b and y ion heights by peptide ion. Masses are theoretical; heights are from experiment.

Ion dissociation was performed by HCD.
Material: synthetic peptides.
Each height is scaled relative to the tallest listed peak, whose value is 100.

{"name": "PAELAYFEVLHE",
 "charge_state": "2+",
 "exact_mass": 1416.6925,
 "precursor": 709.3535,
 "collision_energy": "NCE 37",
 "data": {"148.06": [2, "y1"],"169.10": [78, "b2"],"285.12": [100, "y2"],"298.14": [98, "b3"],"398.20": [29, "y3"],"411.22": [22, "b4"],"482.26": [12, "b5"],"497.27": [12, "y4"],"626.31": [9, "y5"],"645.32": [5, "b6"],"773.38": [9, "y6"],"792.39": [2, "b7"],"921.44": [4, "b8"],"936.45": [9, "y7"],"1007.48": [8, "y8"],"1020.50": [10, "b9"],"1120.57": [4, "y9"],"1249.61": [3, "y10"],"1320.65": [4, "y11"]}}

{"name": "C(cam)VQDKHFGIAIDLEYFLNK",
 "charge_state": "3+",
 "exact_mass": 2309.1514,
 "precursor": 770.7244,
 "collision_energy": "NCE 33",
 "data": {"147.11": [33, "y1"],"260.11": [100, "b2"],"261.16": [94, "y2"],"374.24": [50, "y3"],"384.68": [19, "b6++"],"388.16": [22, "b3"],"458.21": [17, "b7++"],"486.72": [97, "b8++"],"503.19": [22, "b4"],"521.31": [58, "y4"],"543.26": [58, "b9++"],"578.78": [81, "b10++"],"635.32": [25, "b11++"],"684.37": [61, "y5"],"692.84": [72, "b12++"],"749.38": [17, "b13++"],"768.35": [6, "b6"],"813.41": [56, "y6"],"813.90": [39, "b14++"],"840.44": [14, "y14++"],"895.43": [22, "b15++"],"904.49": [14, "y15++"],"926.50": [53, "y7"],"972.44": [19, "b8"],"1025.51": [6, "b17++"],"1026.03": [11, "y17++"],"1041.53": [100, "y8"],"1085.52": [19, "b9"],"1154.61": [44, "y9"],"1156.56": [19, "b10"],"1225.65": [53, "y10"],"1395.75": [17, "y12"],"1542.82": [6, "y13"]}}

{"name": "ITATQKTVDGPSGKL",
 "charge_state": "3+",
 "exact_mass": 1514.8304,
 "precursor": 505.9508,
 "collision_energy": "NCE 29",
 "data": {"132.10": [2, "y1"],"215.14": [35, "b2"],"251.16": [7, "y5++"],"260.20": [5, "y2"],"279.67": [3, "y6++"],"317.22": [7, "y3"],"337.18": [1, "y7++"],"372.72": [2, "b7++"],"387.22": [1, "b4"],"404.25": [6, "y4"],"501.30": [11, "y5"],"515.28": [1, "b5"],"556.80": [10, "b11++"],"558.32": [38, "y6"],"565.31": [8, "y11++"],"615.84": [32, "y12++"],"651.36": [100, "y13++"],"673.35": [25, "y7"],"692.88": [23, "b14++"],"701.88": [100, "y14++"],"772.42": [7, "y8"],"873.47": [17, "y9"],"958.52": [1, "b9"],"1001.56": [11, "y10"],"1129.62": [3, "y11"]}}

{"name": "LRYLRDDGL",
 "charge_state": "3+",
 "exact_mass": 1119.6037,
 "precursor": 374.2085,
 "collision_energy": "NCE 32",
 "data": {"132.10": [40, "y1"],"189.12": [5, "y2"],"270.19": [9, "b2"],"351.72": [17, "b5++"],"409.24": [100, "b6++"],"433.26": [9, "b3"],"466.75": [90, "b7++"],"495.26": [46, "b8++"],"546.34": [11, "b4"]}}

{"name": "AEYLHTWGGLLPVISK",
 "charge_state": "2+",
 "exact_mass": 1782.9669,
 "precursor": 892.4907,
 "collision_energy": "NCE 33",
 "data": {"147.11": [21, "y1"],"201.09": [19, "b2"],"234.14": [66, "y2"],"347.23": [47, "y3"],"364.15": [42, "b3"],"446.30": [5, "y4"],"477.23": [7, "b4"],"543.35": [100, "y5"],"564.78": [6, "b10++"],"614.29": [33, "b5"],"621.32": [8, "b11++"],"654.38": [21, "y12++"],"656.43": [12, "y6"],"669.85": [8, "b12++"],"710.92": [4, "y13++"],"715.34": [35, "b6"],"719.38": [3, "b13++"],"769.52": [2, "y7"],"792.45": [4, "y14++"],"826.54": [8, "y8"],"856.97": [1, "y15++"],"883.56": [20, "y9"],"901.42": [11, "b7"],"958.44": [6, "b8"],"1015.46": [16, "b9"],"1069.64": [26, "y10"],"1128.55": [39, "b10"],"1170.69": [32, "y11"],"1241.63": [56, "b11"],"1307.75": [18, "y12"],"1338.68": [1, "b12"],"1437.75": [13, "b13"],"1550.84": [5, "b14"]}}

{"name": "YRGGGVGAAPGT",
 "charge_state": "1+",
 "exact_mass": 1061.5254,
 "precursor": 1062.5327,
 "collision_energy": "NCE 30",
 "data": {"274.14": [92, "y3"],"320.17": [59, "b2"],"345.18": [30, "y4"],"590.30": [24, "b6"],"647.33": [36, "b7"],"718.36": [56, "b8"],"743.37": [24, "y10"],"789.40": [100, "b9"],"943.47": [44, "b11"]}}

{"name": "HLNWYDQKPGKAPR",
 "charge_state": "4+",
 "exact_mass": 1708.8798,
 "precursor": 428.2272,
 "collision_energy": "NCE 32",
 "data": {"175.12": [6, "y1"],"251.15": [26, "b2"],"272.17": [10, "y2"],"276.14": [1, "b4++"],"313.19": [12, "y6++"],"343.21": [9, "y3"],"365.19": [16, "b3"],"377.24": [10, "y7++"],"441.27": [8, "y8++"],"471.30": [3, "y4"],"498.78": [28, "y9++"],"528.33": [10, "y5"],"551.27": [20, "b4"],"580.31": [10, "y10++"],"625.38": [100, "y6"],"753.47": [6, "y7"]}}

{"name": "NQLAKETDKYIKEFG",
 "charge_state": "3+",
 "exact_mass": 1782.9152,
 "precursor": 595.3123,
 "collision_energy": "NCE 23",
 "data": {"223.11": [20, "y2"],"243.11": [60, "b2"],"714.87": [40, "y12++"],"771.41": [100, "y13++"]}}

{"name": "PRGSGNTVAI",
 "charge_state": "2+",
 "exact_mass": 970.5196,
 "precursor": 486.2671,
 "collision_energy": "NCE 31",
 "data": {"132.10": [31, "y1"],"203.14": [47, "y2"],"254.16": [3, "b2"],"285.14": [5, "b6++"],"335.67": [25, "b7++"],"385.20": [4, "b8++"],"398.21": [4, "b4"],"420.72": [1, "b9++"],"455.24": [3, "b5"],"569.28": [27, "b6"],"670.33": [100, "b7"],"769.40": [47, "b8"],"840.43": [27, "b9"]}}

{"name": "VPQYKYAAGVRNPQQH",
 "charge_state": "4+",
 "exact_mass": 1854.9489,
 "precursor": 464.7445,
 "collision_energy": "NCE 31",
 "data": {"156.08": [96, "y1"],"197.13": [6, "b2"],"255.13": [3, "y4++"],"284.14": [6, "y2"],"325.19": [2, "b3"],"414.21": [2, "y11+++"],"425.73": [1, "b7++"],"439.73": [3, "y7++"],"456.91": [4, "y12+++"],"468.24": [29, "y8++"],"488.25": [2, "b4"],"503.76": [44, "y9++"],"509.25": [8, "y4"],"511.26": [11, "y13+++"],"539.29": [40, "b10++"],"553.95": [13, "y14+++"],"586.30": [100, "y15+++"],"616.35": [2, "b5"],"620.81": [26, "y11++"],"623.29": [2, "y5"],"684.86": [13, "y12++"],"766.39": [21, "y13++"],"779.39": [3, "y6"],"830.42": [3, "y14++"],"935.48": [3, "y8"],"1006.52": [2, "y9"],"1077.55": [3, "y10"],"1240.62": [2, "y11"]}}

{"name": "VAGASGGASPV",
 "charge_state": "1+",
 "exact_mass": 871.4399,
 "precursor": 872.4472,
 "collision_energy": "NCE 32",
 "data": {"171.11": [5, "b2"],"215.14": [100, "y2"],"228.13": [19, "b3"],"299.17": [16, "b4"],"302.17": [33, "y3"],"386.20": [9, "b5"],"443.22": [14, "b6"],"487.25": [5, "y6"],"500.25": [26, "b7"],"571.28": [38, "b8"],"574.28": [7, "y7"],"658.32": [36, "b9"],"755.37": [6, "b10"],"773.38": [2, "y10"]}}

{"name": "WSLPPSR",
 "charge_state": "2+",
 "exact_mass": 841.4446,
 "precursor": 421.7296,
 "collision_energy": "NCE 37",
 "data": {"175.12": [25, "y1"],"228.63": [22, "y4++"],"262.15": [4, "y2"],"274.12": [8, "b2"],"359.20": [35, "y3"],"387.20": [3, "b3"],"456.26": [100, "y4"],"569.34": [23, "y5"],"656.37": [47, "y6"]}}

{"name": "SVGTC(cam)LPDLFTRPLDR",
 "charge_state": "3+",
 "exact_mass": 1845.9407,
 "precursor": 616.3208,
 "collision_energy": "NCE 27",
 "data": {"175.12": [9, "y1"],"187.11": [18, "b2"],"244.13": [5, "b3"],"345.18": [3, "b4"],"500.28": [2, "y4"],"509.30": [8, "y8++"],"566.81": [2, "y9++"],"615.34": [52, "y10++"],"671.88": [21, "y11++"],"751.89": [33, "y12++"],"802.42": [10, "y13++"],"830.93": [100, "y14++"]}}

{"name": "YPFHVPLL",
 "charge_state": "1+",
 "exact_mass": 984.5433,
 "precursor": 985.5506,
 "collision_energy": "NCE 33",
 "data": {"261.12": [7, "b2"],"342.24": [12, "y3"],"408.19": [5, "b3"],"441.31": [4, "y4"],"545.25": [93, "b4"],"578.37": [5, "y5"],"644.32": [100, "b5"],"741.37": [6, "b6"],"822.49": [2, "y7"],"854.46": [6, "b7"]}}